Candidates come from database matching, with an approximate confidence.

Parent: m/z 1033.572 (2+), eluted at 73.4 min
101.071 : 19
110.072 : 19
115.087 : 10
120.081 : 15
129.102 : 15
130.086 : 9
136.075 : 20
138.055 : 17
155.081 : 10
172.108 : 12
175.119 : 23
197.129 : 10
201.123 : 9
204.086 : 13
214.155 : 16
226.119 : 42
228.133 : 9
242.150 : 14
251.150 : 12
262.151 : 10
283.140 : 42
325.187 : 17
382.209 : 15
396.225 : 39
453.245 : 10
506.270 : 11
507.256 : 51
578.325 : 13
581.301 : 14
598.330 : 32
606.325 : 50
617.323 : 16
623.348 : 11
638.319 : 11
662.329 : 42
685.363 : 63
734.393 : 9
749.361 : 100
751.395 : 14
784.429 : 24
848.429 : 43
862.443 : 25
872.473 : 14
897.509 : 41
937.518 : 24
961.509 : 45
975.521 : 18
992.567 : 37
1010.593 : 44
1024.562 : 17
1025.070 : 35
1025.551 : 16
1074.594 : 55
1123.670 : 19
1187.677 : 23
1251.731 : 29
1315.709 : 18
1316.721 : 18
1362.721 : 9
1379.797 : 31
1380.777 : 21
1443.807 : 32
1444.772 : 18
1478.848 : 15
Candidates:
1. QLGPQVQQIILVSPM[+15.9949]GVSR (firm)
Modified residues: oxidation on M15 | Formula: C90H156N26O27S | Backbone bonds with an ion: 11 of 18 | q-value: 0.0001 | Order not fixed by the main ion series: Q1-L2, G3-P4, Q5-V6, P14-V17
Fragment annotation: a_1 = 101.071; internal-GP = 155.081; y_1 = 175.119; a_2 = 214.155; internal-PQ = 226.119; internal-QV = 228.133; b_2 = 242.150; y_2 = 262.151; internal-GPQ = 283.140; internal-PQV = 325.187; internal-GPQV = 382.209; b_4 = 396.225; internal-PQVQ = 453.245; b_5-18 = 506.270; b_5-17 = 507.256; internal-PQVQQ = 581.301; y_6-64 = 598.330; b_6-17 = 606.325; b_6 = 623.348; y_6 = 662.329; y_7-64 = 685.363; b_7-17 = 734.393; y_7 = 749.361; y_8-64 = 784.429; y_8 = 848.429; b_8-17 = 862.443; y_9-64 = 897.509; y_9 = 961.509; b_9-17 = 975.521; b_9 = 992.567; y_10-64 = 1010.593; p-18^2+ = 1024.562; p-17^2+ = 1025.070; y_10 = 1074.594; y_11 = 1187.677; y_13-64 = 1379.797; y_13 = 1443.807

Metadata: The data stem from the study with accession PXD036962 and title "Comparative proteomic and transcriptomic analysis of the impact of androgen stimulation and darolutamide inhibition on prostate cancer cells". Sample origin: Homo sapiens. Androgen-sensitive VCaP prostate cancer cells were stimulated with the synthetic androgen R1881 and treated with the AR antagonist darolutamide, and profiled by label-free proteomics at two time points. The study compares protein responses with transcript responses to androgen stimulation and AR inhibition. The sample: strain: VCaP; material: prostate cancer cell line. The proteins underwent trypsin digestion. These are HCD spectra acquired on Q Exactive Plus.